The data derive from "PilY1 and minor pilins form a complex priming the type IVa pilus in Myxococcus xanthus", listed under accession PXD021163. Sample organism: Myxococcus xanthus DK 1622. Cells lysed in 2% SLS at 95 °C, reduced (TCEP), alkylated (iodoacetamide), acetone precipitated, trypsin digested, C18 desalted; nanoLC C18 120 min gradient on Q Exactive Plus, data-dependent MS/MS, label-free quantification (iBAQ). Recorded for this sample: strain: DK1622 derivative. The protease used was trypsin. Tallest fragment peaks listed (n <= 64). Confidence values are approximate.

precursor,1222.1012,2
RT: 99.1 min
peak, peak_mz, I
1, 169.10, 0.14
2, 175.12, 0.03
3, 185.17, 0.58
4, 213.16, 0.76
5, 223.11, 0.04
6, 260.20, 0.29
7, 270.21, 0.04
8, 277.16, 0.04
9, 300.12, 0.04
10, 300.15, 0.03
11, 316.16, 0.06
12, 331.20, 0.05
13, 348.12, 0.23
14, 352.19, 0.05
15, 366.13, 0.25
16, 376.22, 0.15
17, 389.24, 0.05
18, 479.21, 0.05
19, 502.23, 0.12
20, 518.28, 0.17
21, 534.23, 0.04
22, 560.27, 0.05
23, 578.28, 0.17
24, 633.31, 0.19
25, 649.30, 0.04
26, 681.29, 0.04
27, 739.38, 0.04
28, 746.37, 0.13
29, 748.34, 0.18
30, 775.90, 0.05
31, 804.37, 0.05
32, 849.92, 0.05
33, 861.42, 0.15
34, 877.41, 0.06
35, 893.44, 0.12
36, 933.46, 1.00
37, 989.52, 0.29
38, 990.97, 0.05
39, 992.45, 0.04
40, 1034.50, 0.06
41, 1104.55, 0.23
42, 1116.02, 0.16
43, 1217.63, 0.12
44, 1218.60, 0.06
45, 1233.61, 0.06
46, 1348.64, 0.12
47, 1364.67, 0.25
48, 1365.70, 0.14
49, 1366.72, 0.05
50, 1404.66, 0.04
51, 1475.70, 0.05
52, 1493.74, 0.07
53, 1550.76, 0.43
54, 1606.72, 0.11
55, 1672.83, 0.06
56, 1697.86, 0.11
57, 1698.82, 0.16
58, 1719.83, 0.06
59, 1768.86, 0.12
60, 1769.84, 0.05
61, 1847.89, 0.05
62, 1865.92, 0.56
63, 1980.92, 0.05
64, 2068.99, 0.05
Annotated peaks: y2 260.20, y3 389.24, y4 518.28, y5 633.31, y6 748.34, y7 861.42, y8 989.52, y9 1104.55, y10 1217.63, y12 1493.74, y13 1550.76, y15 1768.86, y16 1865.92, y16++ 933.46, y17++ 990.97, y18++ 1034.50, y19++ 1116.02, b2 213.16, b3 376.22, b5 578.28, b7 746.37, b8 893.44, y16-H2O 1847.89, b5-H2O 560.27, a2 185.17, int(PA) 169.10, int(IY) 277.16, int(SDP) 300.12, int(PAF) 316.16, int(YSD-H2O) 348.12, int(YSD) 366.13, int(IYSD) 479.21, int(PAFGE) 502.23, int(PAFGEF) 649.30
Best candidate: VIYSDPAFGEFLDKLDDEEIK
Confidence: 0.99
Matched intensity: 78%; Backbone bonds with an ion: 17 of 20; Protein match: DNA-directed RNA polymerase subunit beta (rpoB, Q1D7U3); Position in protein: 1188-1208; Organism: Myxococcus xanthus; Residues the ladder does not order: V1-I2, E10-F11, I20-K21